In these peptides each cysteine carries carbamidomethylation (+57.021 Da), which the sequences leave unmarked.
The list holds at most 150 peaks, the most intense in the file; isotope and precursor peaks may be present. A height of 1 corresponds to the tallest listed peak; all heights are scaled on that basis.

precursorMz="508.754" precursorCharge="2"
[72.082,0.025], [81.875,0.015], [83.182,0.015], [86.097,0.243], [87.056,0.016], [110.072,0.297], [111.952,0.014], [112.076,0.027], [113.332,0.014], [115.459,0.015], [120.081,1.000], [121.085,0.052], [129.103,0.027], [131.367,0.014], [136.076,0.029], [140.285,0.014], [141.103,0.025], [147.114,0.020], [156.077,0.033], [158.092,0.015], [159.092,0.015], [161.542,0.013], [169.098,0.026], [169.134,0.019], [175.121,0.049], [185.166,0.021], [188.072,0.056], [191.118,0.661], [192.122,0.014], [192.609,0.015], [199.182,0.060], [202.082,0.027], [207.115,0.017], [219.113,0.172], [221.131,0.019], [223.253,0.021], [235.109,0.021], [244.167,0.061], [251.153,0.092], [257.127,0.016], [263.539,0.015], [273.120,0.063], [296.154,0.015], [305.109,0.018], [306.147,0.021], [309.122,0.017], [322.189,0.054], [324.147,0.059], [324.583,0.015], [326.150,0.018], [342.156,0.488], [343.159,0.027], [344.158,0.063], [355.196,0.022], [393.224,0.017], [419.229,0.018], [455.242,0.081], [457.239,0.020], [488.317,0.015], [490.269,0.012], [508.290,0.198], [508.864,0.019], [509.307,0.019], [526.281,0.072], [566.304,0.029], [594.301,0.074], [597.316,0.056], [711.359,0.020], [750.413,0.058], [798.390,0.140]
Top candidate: AFSNAALHW
Reliability: confident, 99%
Other contenders: none
PTMs: none
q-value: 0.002
Protein match: Methyltransferase domain-containing protein (SMACR_01627, A0A8S9A0M5)
Position in protein: 117-125
Taxon: Sordaria macrospora
Observed mass: 1015.493 Da
Specificity: one end was not made by the enzyme
Stretches of unproven order: A1-F2, H8-W9
Marked peaks:
m/z 86.097: immonium L/I
m/z 87.056: immonium N
m/z 110.072: immonium H
m/z 120.081: immonium F
m/z 121.085: immonium F iso1
m/z 159.092: immonium W
m/z 191.118: a2
m/z 192.122: a2 iso1
m/z 202.082: SN internal
m/z 207.115: FS-CO internal
m/z 219.113: b2
m/z 235.109: FS internal
m/z 251.153: LH internal
m/z 257.127: NAA internal
m/z 273.120: SNA internal
m/z 306.147: b3
m/z 322.189: ALH internal
m/z 324.147: y2-H2O
m/z 342.156: y2
m/z 343.159: y2 iso1
m/z 344.158: SNAA internal
m/z 393.224: AALH internal
m/z 455.242: y3
m/z 526.281: y4
m/z 597.316: y5
m/z 711.359: y6
m/z 798.390: y7

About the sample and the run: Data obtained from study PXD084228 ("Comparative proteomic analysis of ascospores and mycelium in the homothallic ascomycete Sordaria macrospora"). The sample was sourced from Sordaria macrospora. Sample details: genotype: wild type; medium: SWG medium. The peptides result from digestion with trypsin. Fragmentation was carried out by HCD, with Q Exactive HF as the instrument.